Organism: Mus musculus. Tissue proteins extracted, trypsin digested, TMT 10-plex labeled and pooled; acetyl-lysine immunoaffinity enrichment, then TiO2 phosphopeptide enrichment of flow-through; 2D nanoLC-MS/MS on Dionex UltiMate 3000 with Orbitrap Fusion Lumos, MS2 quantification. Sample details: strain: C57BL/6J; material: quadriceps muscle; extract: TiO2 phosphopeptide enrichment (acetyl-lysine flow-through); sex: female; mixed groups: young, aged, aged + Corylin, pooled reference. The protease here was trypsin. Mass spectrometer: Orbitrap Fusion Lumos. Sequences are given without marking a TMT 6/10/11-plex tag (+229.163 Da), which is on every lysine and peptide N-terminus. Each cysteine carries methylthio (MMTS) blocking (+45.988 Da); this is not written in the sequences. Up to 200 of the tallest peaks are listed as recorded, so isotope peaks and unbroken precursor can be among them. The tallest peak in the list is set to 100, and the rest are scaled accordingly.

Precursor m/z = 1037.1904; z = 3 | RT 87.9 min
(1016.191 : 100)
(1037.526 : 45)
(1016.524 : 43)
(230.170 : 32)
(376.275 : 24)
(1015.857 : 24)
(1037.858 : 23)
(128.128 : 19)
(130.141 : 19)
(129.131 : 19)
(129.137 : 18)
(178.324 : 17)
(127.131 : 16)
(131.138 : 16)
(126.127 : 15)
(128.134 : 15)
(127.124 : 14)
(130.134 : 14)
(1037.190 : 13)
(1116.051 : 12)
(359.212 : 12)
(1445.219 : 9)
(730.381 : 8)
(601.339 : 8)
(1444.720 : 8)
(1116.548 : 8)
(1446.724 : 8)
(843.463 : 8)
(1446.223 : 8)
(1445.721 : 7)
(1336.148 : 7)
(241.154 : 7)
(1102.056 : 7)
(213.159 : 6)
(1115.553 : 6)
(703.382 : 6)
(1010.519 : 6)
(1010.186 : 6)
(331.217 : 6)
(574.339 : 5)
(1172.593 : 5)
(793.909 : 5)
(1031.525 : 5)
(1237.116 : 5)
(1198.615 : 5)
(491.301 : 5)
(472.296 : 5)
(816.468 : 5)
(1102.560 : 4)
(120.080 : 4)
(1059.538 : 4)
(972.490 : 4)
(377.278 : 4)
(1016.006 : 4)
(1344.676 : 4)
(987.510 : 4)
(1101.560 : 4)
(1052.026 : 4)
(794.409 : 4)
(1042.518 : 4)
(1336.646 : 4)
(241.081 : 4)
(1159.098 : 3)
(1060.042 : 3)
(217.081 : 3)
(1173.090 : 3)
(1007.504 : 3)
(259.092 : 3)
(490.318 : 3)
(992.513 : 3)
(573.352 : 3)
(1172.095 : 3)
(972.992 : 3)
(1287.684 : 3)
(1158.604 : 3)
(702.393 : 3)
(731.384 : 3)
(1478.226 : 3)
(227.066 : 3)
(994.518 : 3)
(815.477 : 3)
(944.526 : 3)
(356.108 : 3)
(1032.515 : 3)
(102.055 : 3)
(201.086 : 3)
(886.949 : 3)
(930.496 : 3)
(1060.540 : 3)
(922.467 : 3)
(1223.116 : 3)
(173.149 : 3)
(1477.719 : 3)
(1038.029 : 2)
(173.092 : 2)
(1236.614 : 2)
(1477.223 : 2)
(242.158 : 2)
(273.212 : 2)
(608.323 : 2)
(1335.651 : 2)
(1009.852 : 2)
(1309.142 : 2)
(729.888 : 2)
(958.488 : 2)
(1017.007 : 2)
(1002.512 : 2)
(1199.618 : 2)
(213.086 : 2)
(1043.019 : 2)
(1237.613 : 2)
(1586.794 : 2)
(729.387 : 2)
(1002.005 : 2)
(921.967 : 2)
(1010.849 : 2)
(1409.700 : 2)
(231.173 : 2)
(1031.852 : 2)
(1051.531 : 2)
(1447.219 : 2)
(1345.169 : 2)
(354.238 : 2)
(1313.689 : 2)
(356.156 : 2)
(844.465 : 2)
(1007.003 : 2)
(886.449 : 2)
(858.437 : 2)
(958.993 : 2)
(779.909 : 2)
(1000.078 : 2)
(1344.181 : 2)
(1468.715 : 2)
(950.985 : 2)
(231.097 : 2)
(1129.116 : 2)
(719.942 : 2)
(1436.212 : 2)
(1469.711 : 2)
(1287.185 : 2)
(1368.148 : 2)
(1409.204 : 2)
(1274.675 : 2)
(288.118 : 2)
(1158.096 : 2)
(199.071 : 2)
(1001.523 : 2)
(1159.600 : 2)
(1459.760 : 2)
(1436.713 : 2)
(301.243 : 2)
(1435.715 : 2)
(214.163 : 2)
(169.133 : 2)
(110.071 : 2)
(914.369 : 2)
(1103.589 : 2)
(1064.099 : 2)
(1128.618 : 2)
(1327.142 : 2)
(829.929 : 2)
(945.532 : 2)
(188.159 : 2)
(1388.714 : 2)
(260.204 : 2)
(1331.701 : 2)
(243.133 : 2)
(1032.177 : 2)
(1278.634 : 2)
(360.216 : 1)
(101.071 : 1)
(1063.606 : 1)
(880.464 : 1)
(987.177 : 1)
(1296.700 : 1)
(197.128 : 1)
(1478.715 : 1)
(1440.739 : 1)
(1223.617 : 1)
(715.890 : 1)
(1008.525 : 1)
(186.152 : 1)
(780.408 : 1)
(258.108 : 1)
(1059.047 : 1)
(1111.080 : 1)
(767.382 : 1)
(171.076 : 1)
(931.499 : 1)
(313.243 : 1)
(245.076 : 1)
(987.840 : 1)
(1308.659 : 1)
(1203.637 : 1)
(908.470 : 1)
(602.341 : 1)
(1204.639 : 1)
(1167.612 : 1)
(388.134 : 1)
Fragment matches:
* 376.275 = y1
* 491.301 = y2
* 767.382 = y4
* 880.464 = y5
* 1008.525 = y6
* 359.212 = b1
* 472.296 = b2
* 601.339 = b3
* 730.381 = b4
* 843.463 = b5
* 930.496 = b6
* 1059.538 = b7
* 608.323 = b8++
* 729.387 = b10++
* 1586.794 = b11
* 793.909 = b11++
* 886.449 = b14++
* 921.967 = b15++
* 972.490 = b16++
* 1016.006 = b17++
* 1051.531 = b18++
* 1115.553 = b19++
* 1172.095 = b20++
* 1236.614 = b21++
* 574.339 = y3-CH4SO
* 703.382 = y4-CH4SO
* 816.468 = y5-CH4SO
* 944.526 = y6-CH4SO
* 1203.637 = y9-CH4SO
* 1274.675 = y10-CH4SO
* 1331.701 = y11-CH4SO
* 1388.714 = y12-CH4SO
* 1459.760 = y13-CH4SO
* 1198.615 = b8-NH3
* 1440.739 = b10-NH3
* 1007.003 = b17-H2O++
* 1042.518 = b18-H2O++
* 331.217 = a1
* 1015.857 = parent-CH4SO+++
* 1037.190 = parent+++
* 258.108 = internal EAG
* 101.071 = Q immonium
* 102.055 = E immonium
* 230.170 = intact tag
* 126.127 = reporter ion
* 127.124 = reporter ion
* 127.131 = reporter ion
* 128.128 = reporter ion
* 128.134 = reporter ion
* 129.131 = reporter ion
* 129.137 = reporter ion
* 130.134 = reporter ion
* 130.141 = reporter ion
* 131.138 = reporter ion
* 231.173 = intact tag iso1
* 360.216 = b1 iso1
* 377.278 = y1 iso1
* 602.341 = b3 iso1
* 729.888 = b10++ iso1
* 731.384 = b4 iso1
* 794.409 = b11++ iso1
* 844.465 = b5 iso1
* 886.949 = b14++ iso1
* 922.467 = b15++ iso1
* 931.499 = b6 iso1
* 945.532 = y6-CH4SO iso1
* 972.992 = b16++ iso1
* 1007.504 = b17-H2O++ iso1
* 1037.526 = parent+++ iso1
* 1037.858 = parent+++ iso2
* 1043.019 = b18-H2O++ iso1
* 1052.026 = b18++ iso1
* 1060.540 = b7 iso1
* 1116.051 = b19++ iso1
* 1116.548 = b19++ iso2
* 1172.593 = b20++ iso1
* 1173.090 = b20++ iso2
* 1199.618 = b8-NH3 iso1
* 1204.639 = y9-CH4SO iso1
* 1237.116 = b21++ iso1
* 1237.613 = b21++ iso2
Candidates:
1) ELEEISERLEEAGGATSAQIEM[Oxidation]N[Deamidated]K (medium)
2) ELEEISERLEEAGGATSAQIEM[Oxidation]NK at M+1 (very low)
3) ELEEISERLEEAGGATSAQ[Deamidated]IEM[Oxidation]NK (very low)